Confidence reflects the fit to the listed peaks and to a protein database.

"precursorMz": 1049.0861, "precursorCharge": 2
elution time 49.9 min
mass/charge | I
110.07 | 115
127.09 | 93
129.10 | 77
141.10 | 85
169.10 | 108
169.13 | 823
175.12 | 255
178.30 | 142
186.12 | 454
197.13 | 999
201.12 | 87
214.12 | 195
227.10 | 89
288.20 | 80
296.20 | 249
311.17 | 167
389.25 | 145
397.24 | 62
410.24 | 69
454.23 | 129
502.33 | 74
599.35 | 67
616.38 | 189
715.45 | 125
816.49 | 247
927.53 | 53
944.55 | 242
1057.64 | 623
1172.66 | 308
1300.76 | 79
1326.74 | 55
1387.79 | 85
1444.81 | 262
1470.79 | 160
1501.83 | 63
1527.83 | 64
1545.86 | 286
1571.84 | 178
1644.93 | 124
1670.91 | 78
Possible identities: unknown

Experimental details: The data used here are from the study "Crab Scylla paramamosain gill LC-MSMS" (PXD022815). Organism(s): Scylla paramamosain. Proteolytic enzyme: trypsin. MS2 spectra: HCD, acquired on Orbitrap Fusion Lumos.